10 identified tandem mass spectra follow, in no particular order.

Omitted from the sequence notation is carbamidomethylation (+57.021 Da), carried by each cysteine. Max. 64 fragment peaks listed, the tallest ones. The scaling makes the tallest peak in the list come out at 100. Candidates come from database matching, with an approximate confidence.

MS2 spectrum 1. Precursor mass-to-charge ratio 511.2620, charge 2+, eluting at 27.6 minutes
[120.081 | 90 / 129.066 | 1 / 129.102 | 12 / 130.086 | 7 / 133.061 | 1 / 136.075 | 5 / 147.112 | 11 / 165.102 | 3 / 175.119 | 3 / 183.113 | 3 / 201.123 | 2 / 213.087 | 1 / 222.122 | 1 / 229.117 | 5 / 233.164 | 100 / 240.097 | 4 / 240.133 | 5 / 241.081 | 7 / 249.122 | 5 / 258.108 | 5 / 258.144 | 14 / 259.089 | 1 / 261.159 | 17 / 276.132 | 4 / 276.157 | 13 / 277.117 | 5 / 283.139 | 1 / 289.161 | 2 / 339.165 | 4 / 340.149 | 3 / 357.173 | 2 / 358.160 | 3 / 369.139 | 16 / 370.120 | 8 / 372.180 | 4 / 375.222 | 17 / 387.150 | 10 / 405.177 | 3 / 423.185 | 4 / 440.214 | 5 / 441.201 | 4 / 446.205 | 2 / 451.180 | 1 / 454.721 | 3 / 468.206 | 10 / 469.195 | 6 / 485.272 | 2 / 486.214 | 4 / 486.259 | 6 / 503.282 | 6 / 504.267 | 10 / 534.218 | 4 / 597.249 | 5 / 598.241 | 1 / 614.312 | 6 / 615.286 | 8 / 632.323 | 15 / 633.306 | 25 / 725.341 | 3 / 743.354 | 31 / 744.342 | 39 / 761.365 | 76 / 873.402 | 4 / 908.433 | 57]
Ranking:
1) IFQ(deam)EQVEK (95%)
2) IFQEQ(deam)VEK (5%)
Chemical formula: C46H72N10O16
Intensity explained: 81%
Order not shown by the fragments: none
What each peak is for the first candidate: F immonium = 120.081, y1-H2O = 129.102, y1-NH3 = 130.086, y1 = 147.112, VE-CO internal = 201.123, VE internal = 229.117, a2 = 233.164, EQ-H2O internal = 240.097, FQ(deam)-CO internal = 249.122, EQ internal = 258.108, y2-H2O = 258.144, b2 = 261.159, y2 = 276.157, FQ(deam) internal = 277.117, EQV-H2O internal = 339.165, EQV internal = 357.173, Q(deam)EQ-H2O internal = 369.139, y6-H2O^2+ = 372.180, y3 = 375.222, Q(deam)EQ internal = 387.150, y7-NH3^2+ = 446.205, y7^2+ = 454.721, y4-H2O = 485.272, Q(deam)EQV internal = 486.214, y4-NH3 = 486.259, y4 = 503.282, FQ(deam)EQ internal = 534.218, y5-H2O = 614.312, y5 = 632.323, y6-H2O = 743.354, y6-NH3 = 744.342, y6 = 761.365, y7 = 908.433

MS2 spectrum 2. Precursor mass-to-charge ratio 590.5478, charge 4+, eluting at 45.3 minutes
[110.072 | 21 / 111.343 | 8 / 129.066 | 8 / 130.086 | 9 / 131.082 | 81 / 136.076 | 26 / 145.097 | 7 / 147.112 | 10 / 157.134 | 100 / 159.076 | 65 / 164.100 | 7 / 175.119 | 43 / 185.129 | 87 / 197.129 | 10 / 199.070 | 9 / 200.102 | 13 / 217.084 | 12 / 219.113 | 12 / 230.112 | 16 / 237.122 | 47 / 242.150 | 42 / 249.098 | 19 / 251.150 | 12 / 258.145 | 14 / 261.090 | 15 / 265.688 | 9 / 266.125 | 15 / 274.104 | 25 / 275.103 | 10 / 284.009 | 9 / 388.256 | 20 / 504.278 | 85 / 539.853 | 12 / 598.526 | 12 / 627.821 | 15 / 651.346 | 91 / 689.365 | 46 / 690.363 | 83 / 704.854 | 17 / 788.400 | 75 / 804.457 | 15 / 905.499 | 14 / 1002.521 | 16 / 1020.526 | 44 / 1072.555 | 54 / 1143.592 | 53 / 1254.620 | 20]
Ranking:
1) LAGATYMEIHQAGGGIHFTVER with an M+1 precursor (90%)
Chemical formula: C104H160N30O31S
Intensity explained: 56%
Order not shown by the fragments: L1-A2, A4-I9, H10-Q11, G13-I16, T19-E21
What each peak is: H immonium = 110.072, AG internal = 129.066, Y immonium = 136.076, a2 = 157.134, y1 = 175.119, b2 = 185.129, QA internal = 200.102, GAT internal = 230.112, b3 = 242.150, IH internal = 251.150, ME internal = 261.090, HQ internal = 266.125, y4 = 504.278, y12-NH3^2+ = 627.821, y5 = 651.346, y13^2+ = 704.854, y6 = 788.400, y10 = 1072.555, y11 = 1143.592, y12-NH3 = 1254.620

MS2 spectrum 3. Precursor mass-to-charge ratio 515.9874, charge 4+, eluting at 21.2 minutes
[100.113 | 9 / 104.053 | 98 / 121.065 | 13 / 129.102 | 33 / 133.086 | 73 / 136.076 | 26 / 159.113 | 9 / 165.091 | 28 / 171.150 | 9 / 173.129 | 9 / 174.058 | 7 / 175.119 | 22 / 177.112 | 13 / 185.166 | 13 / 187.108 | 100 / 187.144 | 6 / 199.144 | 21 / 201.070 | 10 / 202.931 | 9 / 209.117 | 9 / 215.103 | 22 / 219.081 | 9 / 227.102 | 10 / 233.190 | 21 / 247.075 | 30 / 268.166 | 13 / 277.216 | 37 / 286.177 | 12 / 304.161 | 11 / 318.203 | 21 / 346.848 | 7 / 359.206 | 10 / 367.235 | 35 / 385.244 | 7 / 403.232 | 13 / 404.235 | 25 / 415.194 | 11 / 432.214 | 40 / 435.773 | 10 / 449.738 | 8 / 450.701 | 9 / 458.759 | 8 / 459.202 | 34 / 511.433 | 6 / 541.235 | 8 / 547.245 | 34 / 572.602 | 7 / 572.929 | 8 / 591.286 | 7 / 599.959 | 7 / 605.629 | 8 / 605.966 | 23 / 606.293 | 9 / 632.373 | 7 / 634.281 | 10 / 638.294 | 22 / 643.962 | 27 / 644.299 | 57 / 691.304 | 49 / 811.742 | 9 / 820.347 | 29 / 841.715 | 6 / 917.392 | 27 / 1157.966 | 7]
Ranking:
1) MDVTDKYKYPEGSDQER (99%)
Chemical formula: C87H133N23O33S
Intensity explained: 41%
Order not shown by the fragments: T4-Y9
What each peak is: M immonium = 104.053, Y immonium = 136.076, y1 = 175.119, a2 = 219.081, b2 = 247.075, y2 = 304.161, y3-NH3 = 415.194, y3 = 432.214, y8^2+ = 459.202, y4 = 547.245, y14^3+ = 572.602, y15^3+ = 605.629, y5 = 634.281, y16^3+ = 643.962, y16^3+ iso1 = 644.299, y6 = 691.304, y7 = 820.347, y8 = 917.392

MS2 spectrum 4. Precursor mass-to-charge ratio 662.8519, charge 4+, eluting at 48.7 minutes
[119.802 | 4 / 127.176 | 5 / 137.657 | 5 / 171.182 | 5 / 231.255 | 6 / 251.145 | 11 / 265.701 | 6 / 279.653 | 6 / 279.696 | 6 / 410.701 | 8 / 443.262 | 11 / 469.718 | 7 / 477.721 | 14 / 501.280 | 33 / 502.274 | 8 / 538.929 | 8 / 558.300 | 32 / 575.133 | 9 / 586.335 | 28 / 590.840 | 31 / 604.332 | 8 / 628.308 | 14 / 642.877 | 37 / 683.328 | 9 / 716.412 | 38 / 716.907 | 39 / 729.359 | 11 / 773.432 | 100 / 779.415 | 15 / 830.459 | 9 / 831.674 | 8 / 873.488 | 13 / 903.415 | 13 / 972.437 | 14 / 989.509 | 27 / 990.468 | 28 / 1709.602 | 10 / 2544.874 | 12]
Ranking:
1) IRQDDTSSSINFLTRVSGIGPSAAR (90%)
Chemical formula: C111H186N36O39
Intensity explained: 68%
Order not shown by the fragments: I1-D5, T14-G18, P21-R25
What each peak is: y5^2+ = 251.145, y6^2+ = 279.653, y5 = 501.280, y6 = 558.300, y12^2+ = 586.335, b5 = 628.308, y13^2+ = 642.877, y14^2+ = 716.412, y14^2+ iso1 = 716.907, b6 = 729.359, y15^2+ = 773.432, y17^2+ = 873.488, b8 = 903.415, b9-H2O = 972.437, b18^2+ = 989.509, b9 = 990.468

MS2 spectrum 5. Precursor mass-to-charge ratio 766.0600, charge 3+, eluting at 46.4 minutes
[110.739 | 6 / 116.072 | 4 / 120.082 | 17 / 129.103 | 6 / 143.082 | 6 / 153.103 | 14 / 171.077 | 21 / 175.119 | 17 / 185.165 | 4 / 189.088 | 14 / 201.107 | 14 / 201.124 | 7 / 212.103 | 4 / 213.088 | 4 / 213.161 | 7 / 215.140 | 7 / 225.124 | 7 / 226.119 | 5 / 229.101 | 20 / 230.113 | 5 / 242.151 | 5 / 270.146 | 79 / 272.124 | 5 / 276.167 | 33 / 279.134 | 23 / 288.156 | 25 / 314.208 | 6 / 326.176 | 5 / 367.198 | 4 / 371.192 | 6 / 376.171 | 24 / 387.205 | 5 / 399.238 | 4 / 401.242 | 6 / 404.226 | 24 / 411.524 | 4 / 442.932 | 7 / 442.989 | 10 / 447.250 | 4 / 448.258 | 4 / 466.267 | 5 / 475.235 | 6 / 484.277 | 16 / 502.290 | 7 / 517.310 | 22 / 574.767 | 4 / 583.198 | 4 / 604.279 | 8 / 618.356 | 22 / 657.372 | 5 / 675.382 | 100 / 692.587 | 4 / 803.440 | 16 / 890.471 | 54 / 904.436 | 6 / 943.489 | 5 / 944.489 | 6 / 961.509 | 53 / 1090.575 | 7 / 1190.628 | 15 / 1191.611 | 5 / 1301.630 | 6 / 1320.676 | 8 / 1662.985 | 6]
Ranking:
1) STVLTPMFVETQASQGTLQTR with an M+1 precursor (90%)
Chemical formula: C98H163N27O34S
Intensity explained: 78%
Order not shown by the fragments: S1-T2, P6-E10, T11-Q12
What each peak is: F immonium = 120.082, b2-H2O = 171.077, y1 = 175.119, VL-CO internal = 185.165, b2 = 189.088, PM-CO internal = 201.107, TV internal = 201.124, TQ-H2O internal = 212.103, VL internal = 213.161, LT internal = 215.140, PM internal = 229.101, TQ internal = 230.113, LQ internal = 242.151, b3-H2O = 270.146, y2 = 276.167, b3 = 288.156, TVL internal = 314.208, PMF internal = 376.171, b4 = 401.242, y3 = 404.226, PMFV internal = 475.235, b5-H2O = 484.277, b5 = 502.290, y4 = 517.310, PMFVE internal = 604.279, y5 = 618.356, y6-H2O = 657.372, y6 = 675.382, y7 = 803.440, y8 = 890.471, y9-H2O = 943.489, y9-NH3 = 944.489, y9 = 961.509, y11 = 1190.628

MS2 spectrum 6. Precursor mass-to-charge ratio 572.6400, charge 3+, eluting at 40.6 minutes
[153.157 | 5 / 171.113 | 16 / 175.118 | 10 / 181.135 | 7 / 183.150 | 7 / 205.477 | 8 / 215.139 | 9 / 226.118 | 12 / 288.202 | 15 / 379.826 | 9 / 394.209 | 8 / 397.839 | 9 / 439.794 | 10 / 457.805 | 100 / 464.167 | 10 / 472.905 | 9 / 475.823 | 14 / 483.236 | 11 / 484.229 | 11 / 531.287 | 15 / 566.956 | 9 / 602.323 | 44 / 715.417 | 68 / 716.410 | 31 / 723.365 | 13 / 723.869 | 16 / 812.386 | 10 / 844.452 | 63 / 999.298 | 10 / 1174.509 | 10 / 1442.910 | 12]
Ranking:
1) (carb)-KVTEENKELANELR (90%)
Chemical formula: C71H122N22O27
Intensity explained: 32%
Order not shown by the fragments: K1-V2, T3-K7, E8-L9, N11-E12
What each peak is: y1 = 175.118, y2 = 288.202, y4 = 531.287, p-NH3^3+ = 566.956, y5 = 602.323, y12^2+ = 723.365, y12^2+ iso1 = 723.869, y7 = 844.452

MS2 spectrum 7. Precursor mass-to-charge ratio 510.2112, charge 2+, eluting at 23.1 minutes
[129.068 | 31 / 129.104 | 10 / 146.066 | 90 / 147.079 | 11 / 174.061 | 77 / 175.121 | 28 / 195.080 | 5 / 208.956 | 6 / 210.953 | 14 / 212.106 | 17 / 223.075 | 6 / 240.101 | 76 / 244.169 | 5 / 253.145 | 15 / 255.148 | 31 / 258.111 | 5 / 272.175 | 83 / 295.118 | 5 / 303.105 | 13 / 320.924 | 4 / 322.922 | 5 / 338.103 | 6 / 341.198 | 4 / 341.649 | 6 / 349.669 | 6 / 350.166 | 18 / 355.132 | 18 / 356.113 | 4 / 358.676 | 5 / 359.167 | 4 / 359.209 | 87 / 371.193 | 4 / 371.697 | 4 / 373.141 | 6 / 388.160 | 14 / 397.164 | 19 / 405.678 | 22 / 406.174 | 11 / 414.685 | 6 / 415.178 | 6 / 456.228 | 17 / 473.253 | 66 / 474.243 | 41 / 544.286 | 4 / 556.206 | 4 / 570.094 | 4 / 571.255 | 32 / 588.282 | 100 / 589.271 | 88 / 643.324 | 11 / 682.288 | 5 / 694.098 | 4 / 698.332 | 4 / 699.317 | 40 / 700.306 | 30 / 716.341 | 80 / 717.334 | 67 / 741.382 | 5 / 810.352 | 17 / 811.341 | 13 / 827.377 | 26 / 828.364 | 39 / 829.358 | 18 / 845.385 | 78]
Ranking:
1) (carb)-MEQDNSPR (90%)
Chemical formula: C38H62N14O17S
Intensity explained: 53%
Order not shown by the fragments: none
What each peak is: y1 = 175.121, EQ-H2O internal = 240.101, y2-NH3 = 255.148, EQ internal = 258.111, y2 = 272.175, y3-H2O = 341.198, y6-H2O^2+ = 349.669, EQD-H2O internal = 355.132, y6^2+ = 358.676, y3 = 359.209, EQD internal = 373.141, y7-NH3^2+ = 414.685, y4-NH3 = 456.228, y4 = 473.253, y5-NH3 = 571.255, y5 = 588.282, y6-H2O = 698.332, y6-NH3 = 699.317, y6 = 716.341, y7-H2O = 827.377, y7-NH3 = 828.364, y7 = 845.385

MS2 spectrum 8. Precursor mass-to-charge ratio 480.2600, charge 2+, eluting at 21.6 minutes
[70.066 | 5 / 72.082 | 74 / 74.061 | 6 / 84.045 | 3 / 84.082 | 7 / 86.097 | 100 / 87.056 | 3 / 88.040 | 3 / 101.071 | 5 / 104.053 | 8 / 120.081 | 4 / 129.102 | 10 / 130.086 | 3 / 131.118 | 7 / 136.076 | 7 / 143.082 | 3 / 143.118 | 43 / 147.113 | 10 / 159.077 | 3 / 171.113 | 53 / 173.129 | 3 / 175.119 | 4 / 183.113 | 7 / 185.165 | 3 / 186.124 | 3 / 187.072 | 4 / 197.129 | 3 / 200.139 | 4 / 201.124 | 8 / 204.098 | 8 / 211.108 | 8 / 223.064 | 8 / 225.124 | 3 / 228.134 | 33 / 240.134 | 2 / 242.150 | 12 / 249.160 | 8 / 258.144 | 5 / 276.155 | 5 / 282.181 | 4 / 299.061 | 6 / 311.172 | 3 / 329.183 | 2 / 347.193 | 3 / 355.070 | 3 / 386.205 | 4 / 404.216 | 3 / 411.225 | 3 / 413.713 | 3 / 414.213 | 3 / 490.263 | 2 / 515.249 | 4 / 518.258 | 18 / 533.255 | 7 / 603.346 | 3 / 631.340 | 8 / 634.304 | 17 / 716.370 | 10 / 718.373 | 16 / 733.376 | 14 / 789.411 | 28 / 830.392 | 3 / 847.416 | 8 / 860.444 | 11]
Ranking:
1) VAASIGNAQ(deam)K (98%)
Chemical formula: C40H70N12O15
Intensity explained: 66%
Order not shown by the fragments: G6-N7
What each peak is: V immonium = 72.082, K-NH3 immonium = 84.082, L/I immonium = 86.097, N immonium = 87.056, y1-H2O = 129.102, y1-NH3 = 130.086, AA internal = 143.082, a2 = 143.118, y1 = 147.113, AS internal = 159.077, b2 = 171.113, SI-CO internal = 173.129, SI-H2O internal = 183.113, SI internal = 201.124, b3 = 242.150, y2-H2O = 258.144, y2 = 276.155, b4-H2O = 311.172, b4 = 329.183, y3 = 347.193, y8-H2O^2+ = 386.205, y5 = 518.258, y6 = 631.340, y7 = 718.373, y8 = 789.411, y9 = 860.444

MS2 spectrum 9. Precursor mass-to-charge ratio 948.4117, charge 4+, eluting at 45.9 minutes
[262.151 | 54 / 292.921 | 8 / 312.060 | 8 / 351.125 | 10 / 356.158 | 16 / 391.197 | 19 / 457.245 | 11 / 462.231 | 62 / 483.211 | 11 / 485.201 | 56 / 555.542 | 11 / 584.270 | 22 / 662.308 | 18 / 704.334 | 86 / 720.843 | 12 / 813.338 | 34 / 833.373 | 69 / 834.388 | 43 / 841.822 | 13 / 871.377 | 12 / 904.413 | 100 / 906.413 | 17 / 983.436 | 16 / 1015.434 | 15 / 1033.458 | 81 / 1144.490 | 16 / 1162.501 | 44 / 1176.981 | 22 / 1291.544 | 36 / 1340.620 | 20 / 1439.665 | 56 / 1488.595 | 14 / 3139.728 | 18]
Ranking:
1) AKQEPEVNGGSGDAVPSGNEVSENM(ox)EEEAENQAESR (90%)
Chemical formula: C149H236N46O68S
Intensity explained: 74%
Order not shown by the fragments: A1-E4, P5-A14, P16-M25, N31-Q32, S35-R36
What each peak is: y2 = 262.151, PSGN internal = 356.158, y3 = 391.197, b4 = 457.245, y4 = 462.231, PSGNE internal = 485.201, PSGNEV internal = 584.270, y6 = 704.334, y7 = 833.373, y8 = 904.413, y9-H2O = 1015.434, y9 = 1033.458, y10-H2O = 1144.490, y10 = 1162.501, y11 = 1291.544, b14 = 1340.620, b15 = 1439.665

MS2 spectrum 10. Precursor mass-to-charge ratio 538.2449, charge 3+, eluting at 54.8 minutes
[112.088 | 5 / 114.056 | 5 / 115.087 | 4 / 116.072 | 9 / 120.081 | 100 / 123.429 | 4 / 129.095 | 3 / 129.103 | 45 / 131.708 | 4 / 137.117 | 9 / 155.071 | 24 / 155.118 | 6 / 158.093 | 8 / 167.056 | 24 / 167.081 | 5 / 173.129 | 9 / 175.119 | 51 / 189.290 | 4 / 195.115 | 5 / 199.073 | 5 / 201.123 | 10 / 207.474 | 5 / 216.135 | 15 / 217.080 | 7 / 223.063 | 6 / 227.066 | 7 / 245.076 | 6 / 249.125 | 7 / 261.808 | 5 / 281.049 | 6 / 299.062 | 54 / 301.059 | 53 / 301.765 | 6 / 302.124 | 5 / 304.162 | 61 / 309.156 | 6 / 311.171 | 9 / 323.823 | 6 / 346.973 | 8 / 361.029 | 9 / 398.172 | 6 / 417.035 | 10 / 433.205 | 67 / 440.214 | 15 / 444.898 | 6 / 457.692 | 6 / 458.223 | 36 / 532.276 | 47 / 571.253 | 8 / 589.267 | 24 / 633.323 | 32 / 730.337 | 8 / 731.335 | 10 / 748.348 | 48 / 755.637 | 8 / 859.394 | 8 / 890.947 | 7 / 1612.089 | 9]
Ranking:
1) (ac)-ASKEMFEDTVEER (99%)
Chemical formula: C67H105N17O27S
Intensity explained: 60%
Order not shown by the fragments: S2-E4, F6-E7
What each peak is: R-NH3 immonium = 112.088, b1 = 114.056, F immonium = 120.081, y1-NH3 = 158.093, TV-CO internal = 173.129, y1 = 175.119, DT-H2O internal = 199.073, TV internal = 201.123, SK internal = 216.135, DT internal = 217.080, ED-H2O internal = 227.066, ED internal = 245.076, y2 = 304.162, b3-H2O = 311.171, y3 = 433.205, b4-H2O = 440.214, b4 = 458.223, y4 = 532.276, b5-H2O = 571.253, b5 = 589.267, y5 = 633.323, y6-H2O = 730.337, y6 = 748.348

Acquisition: The material is from Homo sapiens. The peptides result from digestion with trypsin. Fragmentation was done with HCD.